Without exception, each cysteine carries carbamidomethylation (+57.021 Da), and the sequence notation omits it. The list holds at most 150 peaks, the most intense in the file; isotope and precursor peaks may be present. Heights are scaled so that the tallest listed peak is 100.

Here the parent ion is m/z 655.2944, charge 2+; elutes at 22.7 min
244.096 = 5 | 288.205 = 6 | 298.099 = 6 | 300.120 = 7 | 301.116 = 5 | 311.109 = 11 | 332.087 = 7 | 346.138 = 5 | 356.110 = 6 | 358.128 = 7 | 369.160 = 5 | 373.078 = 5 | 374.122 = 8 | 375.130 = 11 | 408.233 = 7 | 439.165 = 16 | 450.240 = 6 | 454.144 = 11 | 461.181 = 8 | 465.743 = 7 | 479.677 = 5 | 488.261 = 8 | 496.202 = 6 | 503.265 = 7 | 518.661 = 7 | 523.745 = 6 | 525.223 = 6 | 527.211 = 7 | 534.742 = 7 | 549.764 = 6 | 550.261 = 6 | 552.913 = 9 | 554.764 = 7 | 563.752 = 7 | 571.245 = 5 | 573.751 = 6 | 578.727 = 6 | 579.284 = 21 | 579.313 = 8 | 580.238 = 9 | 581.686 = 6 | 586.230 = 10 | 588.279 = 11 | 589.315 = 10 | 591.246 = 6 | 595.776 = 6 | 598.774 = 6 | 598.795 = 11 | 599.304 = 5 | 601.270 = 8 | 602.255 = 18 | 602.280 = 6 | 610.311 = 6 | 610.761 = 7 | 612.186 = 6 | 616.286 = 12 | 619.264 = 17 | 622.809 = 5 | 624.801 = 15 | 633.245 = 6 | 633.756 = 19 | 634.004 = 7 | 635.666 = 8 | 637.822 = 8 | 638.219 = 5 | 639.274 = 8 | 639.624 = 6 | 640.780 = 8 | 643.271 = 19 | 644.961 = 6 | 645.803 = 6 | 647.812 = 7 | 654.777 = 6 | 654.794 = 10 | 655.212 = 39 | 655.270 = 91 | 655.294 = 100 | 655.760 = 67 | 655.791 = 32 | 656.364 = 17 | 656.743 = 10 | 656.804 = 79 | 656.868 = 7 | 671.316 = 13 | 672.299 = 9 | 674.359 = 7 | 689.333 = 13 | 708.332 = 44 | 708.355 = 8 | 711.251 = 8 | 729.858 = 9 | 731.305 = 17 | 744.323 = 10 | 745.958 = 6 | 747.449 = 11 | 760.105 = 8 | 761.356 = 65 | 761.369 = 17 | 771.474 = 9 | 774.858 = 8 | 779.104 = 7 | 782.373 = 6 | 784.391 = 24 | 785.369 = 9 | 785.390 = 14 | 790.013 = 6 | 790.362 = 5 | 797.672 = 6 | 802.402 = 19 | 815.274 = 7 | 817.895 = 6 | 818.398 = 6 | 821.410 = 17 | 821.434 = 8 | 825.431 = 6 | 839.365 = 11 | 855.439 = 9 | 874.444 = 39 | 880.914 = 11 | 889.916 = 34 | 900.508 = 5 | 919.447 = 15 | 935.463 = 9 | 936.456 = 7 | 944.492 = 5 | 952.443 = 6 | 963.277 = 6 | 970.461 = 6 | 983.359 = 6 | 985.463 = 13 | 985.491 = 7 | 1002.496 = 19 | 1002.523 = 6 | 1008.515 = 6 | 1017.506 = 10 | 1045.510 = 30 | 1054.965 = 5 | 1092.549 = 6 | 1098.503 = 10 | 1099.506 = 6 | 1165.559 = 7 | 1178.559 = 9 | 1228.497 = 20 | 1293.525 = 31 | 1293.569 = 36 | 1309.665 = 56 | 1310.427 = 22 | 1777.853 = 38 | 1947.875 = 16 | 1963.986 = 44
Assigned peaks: 450.240 (y_3), 579.284 (y_4), 708.332 (y_5), 821.410 (y_6), 935.463 (y_7), 1178.559 (y_9), 375.130 (b_3), 602.255 (b_5), 731.305 (b_6), 1045.510 (y_8-18), 523.745 (y_8-17^2), 655.294 (prec^2), 655.791 (prec^2+i)
Candidate sequences:
  MDQNLEEFQR, 90%
Modified residues: none; Elemental formula: C54H84N16O20S; Calculated mass: 1308.5769 Da; Error: -2.0 ppm; Share of listed intensity explained: 16%; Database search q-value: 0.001; Order not fixed by the main ion series: D2-Q3, F8-R10

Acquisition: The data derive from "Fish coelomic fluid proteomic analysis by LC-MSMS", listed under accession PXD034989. Recorded for this sample: organism: Oncorhynchus mykiss. Enzymatic digestion was performed using trypsin. These spectra were measured on timsTOF Pro.